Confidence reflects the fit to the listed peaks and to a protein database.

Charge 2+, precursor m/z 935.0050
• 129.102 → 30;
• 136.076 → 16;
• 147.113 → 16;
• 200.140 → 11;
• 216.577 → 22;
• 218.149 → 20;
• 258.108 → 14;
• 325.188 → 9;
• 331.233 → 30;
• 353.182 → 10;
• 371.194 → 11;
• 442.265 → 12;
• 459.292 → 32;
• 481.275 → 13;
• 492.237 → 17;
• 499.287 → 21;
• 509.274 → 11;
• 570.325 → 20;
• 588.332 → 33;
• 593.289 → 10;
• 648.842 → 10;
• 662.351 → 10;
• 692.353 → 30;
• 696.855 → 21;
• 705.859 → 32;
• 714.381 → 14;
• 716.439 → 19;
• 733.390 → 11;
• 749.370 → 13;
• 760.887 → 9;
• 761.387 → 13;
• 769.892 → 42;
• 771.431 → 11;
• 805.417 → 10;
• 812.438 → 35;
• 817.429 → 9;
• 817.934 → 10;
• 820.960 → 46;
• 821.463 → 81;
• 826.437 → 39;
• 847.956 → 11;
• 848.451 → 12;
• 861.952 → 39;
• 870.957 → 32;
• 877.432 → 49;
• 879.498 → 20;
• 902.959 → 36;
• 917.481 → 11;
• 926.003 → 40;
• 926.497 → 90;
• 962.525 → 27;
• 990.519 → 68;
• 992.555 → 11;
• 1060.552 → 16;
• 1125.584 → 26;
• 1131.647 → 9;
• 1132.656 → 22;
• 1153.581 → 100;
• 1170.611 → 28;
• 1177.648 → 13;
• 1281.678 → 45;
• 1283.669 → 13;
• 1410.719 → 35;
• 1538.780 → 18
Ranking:
- GMFRTVGQLYKEQLAK | 99%
Error: -1.3 ppm; Cleavages seen: 12 of 15; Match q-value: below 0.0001; Source protein: Myosin-9 (Myh9, Q8VDD5); Protein positions: 641-656; Species: Mus musculus; Neutral mass: 1867.995 Da
Fragment ions: 129.102 [y1-H2O+]; 136.076 [Y immonium]; 147.113 [y1+]; 200.140 [y2-H2O+]; 218.149 [y2+]; 258.108 [int(EQ)]; 331.233 [y3+]; 353.182 [int(EQL-H2O)]; 371.194 [int(EQL)]; 442.265 [y4-NH3+]; 459.292 [y4+]; 492.237 [b4+]; 499.287 [int(KEQL)]; 570.325 [y5-H2O+]; 588.332 [y5+]; 593.289 [b5+]; 692.353 [b6+]; 696.855 [b12-H2O++]; 705.859 [b12++]; 749.370 [b7+]; 760.887 [b13-H2O++]; 761.387 [b13-NH3++]; 769.892 [b13++]; 817.429 [b14-H2O++]; 817.934 [b14-H2O++ isotope]; 826.437 [b14++]; 861.952 [b15++]; 877.432 [b8+]; 879.498 [y7+]; 926.003 [precursor-H2O++]; 926.497 [precursor-NH3++]; 962.525 [a9+]; 990.519 [b9+]; 1125.584 [a10+]; 1153.581 [b10+]; 1177.648 [y10+]; 1281.678 [b11+]; 1410.719 [b12+]; 1538.780 [b13+]

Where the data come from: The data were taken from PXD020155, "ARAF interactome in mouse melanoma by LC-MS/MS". The sample is from Mus musculus. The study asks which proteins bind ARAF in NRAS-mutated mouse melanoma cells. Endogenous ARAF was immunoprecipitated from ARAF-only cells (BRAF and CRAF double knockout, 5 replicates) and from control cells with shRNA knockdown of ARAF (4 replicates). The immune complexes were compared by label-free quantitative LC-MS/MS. Sample details: strain: NRAS-mutated mouse melanoma cells; material: cultured melanoma cells; medium: HAM F-12 with 10% fetal bovine serum; extract: anti-ARAF immunoprecipitation, on-bead tryptic digest. Proteins were subjected to digestion with trypsin. Peptides were fragmented with HCD and the spectra were recorded on Q Exactive HF-X.